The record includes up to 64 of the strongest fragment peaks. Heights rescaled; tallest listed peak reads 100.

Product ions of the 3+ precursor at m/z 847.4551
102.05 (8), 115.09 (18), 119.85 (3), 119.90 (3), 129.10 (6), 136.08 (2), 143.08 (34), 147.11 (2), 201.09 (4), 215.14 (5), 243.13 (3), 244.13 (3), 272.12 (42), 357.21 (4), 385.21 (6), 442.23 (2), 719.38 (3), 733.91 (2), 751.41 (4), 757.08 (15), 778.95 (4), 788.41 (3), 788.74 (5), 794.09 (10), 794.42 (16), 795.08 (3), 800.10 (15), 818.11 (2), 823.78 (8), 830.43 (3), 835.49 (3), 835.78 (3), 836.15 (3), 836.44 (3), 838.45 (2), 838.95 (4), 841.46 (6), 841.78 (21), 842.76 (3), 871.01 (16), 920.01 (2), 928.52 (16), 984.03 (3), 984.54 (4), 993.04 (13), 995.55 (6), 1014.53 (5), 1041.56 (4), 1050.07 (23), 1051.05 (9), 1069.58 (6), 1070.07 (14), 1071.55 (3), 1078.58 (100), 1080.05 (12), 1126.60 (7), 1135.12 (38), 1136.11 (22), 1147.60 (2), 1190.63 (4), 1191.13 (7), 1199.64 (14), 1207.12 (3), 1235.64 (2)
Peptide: AAELGNEDALANVERVREKLNTK
Posterior probability: 90%
Other candidates: n/a
Formula: C106H182N34O38; Theoretical neutral mass: 2539.3354 Da; Matched intensity: 77%; Bond coverage: 11 of 22; Source protein: Sel1 domain protein repeat-containing protein (Amuc_2163, B2UPU2); Organism: Akkermansia muciniphila; Measured neutral mass: 2539.343 Da; Stretches of unproven order: A11-T22
Fragment matches: 147.11 [y1], 778.95 [y13(2+)], 835.49 [y14(2+)], 871.01 [y15(2+)], 928.52 [y16(2+)], 993.04 [y17(2+)], 1050.07 [y18(2+)], 1078.58 [y19(2+)], 1135.12 [y20(2+)], 757.08 [y20(3+)], 1199.64 [y21(2+)], 800.10 [y21(3+)], 823.78 [y22(3+)], 143.08 [b2], 272.12 [b3], 385.21 [b4], 442.23 [b5], 129.10 [y1-H2O], 920.01 [y16-NH3(2+)], 984.03 [y17-H2O(2+)], 984.54 [y17-NH3(2+)], 1041.56 [y18-NH3(2+)], 1069.58 [y19-H2O(2+)], 1070.07 [y19-NH3(2+)], 1126.60 [y20-NH3(2+)], 1190.63 [y21-H2O(2+)], 1191.13 [y21-NH3(2+)], 115.09 [a2], 244.13 [a3], 357.21 [a4], 841.46 [precursor-H2O(3+)], 841.78 [precursor-NH3(3+)], 201.09 [int(AE)], 215.14 [int(EL-CO)], 243.13 [int(EL)], 102.05 [imm. E]

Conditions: Sample from Akkermansia muciniphila ATCC BAA-835. Sample conditions: strain: MucT (ATCC BAA-835); material: cells; medium: basal medium; treatment: vehicle control; time: 21 h. Protease for the digest: trypsin. Acquisition: HCD on Orbitrap Exploris 480.